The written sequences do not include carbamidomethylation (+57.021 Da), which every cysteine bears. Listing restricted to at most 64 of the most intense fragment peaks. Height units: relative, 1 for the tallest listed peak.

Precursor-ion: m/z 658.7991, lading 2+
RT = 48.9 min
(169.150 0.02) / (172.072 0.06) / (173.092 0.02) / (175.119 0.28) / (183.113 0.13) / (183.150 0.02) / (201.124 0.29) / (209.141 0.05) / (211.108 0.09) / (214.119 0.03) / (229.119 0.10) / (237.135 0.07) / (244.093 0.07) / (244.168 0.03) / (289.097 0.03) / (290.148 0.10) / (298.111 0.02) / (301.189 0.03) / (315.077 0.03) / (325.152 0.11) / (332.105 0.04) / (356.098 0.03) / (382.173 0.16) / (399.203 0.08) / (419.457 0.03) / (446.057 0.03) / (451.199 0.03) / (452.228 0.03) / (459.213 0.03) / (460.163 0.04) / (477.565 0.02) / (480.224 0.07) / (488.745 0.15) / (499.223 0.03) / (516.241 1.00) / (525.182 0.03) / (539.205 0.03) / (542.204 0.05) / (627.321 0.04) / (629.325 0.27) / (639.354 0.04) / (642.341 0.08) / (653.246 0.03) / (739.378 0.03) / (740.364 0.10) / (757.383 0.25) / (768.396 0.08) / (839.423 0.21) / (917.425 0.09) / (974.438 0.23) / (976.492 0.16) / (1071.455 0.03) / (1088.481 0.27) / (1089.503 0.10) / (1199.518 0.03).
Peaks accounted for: 175.119: y1; 290.148: y2; 516.241: y4; 629.325: y5; 757.383: y6; 917.425: y7; 459.213: y7++; 974.438: y8; 1088.481: y9; 229.119: b2; 499.223: y4-NH3; 739.378: y6-H2O; 740.364: y6-NH3; 1071.455: y9-NH3; 211.108: b2-H2O; 325.152: b3-H2O; 382.173: b4-H2O; 542.204: b5-H2O; 201.124: a2; 172.072: internal NG; 214.119: internal VN; 289.097: internal CQ; 332.105: internal NGC; 460.163: internal NGCQ
Candidates, best first:
* EVNGCQLPEDR: 0.99
Modifications: only the fixed ones; Calculated mass: 1315.5827 Da; Mass error: +0.7 ppm; Explained intensity: 68%; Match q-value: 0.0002; Protein: Glycine cleavage system H protein 5 (gcvH5, O66720); Location: 3-13; Termini: one end was not made by the enzyme; Order taken from the database: E1-V2, P8-E9

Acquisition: Derived from Aquifex aeolicus. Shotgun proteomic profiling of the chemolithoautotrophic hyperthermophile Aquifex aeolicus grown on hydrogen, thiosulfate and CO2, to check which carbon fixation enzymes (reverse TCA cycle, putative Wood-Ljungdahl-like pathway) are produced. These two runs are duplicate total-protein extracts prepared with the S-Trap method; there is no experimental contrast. Enzymatic digestion was performed using trypsin. Spectra were recorded on Q Exactive using HCD fragmentation.